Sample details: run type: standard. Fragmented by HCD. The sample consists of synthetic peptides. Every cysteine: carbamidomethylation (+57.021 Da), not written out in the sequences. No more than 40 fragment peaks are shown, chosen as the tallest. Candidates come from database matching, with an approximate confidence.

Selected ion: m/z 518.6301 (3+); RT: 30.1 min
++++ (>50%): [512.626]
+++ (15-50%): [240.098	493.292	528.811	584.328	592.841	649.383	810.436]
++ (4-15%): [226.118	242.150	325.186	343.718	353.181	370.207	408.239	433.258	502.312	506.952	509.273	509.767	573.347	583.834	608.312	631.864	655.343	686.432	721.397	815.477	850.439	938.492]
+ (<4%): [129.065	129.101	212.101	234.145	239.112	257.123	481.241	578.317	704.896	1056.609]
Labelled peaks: {"int(AG)": 129.065, "y1-H2O": 129.101, "b2-H2O": 239.112, "b2-NH3": 240.098, "int(QI)": 242.150, "b2": 257.123, "y6(2+)": 343.718, "b3-NH3": 353.181, "b3": 370.207, "y7(2+)": 408.239, "y12(3+)": 433.258, "b4-NH3": 481.241, "y9(2+)": 493.292, "y4": 502.312, "prec-H2O(3+)": 512.626, "y10(2+)": 528.811, "y5": 573.347, "y11-H2O(2+)": 583.834, "y11-NH3(2+)": 584.328, "y11(2+)": 592.841, "b6-H2O": 608.312, "y12(2+)": 649.383, "y6": 686.432, "y13-NH3(2+)": 704.896, "b7-H2O": 721.397, "y7": 815.477, "b8-H2O": 850.439, "y10": 1056.609}
Peptide: QQIQAGLELAQARK
Confidence: 0.99
Modified residues: none | Theoretical neutral mass: 1552.8685 Da | Bonds covered: 8 of 13 | Neutral mass: 1552.868 Da | Stretches of unproven order: G6-L7, Q11-K14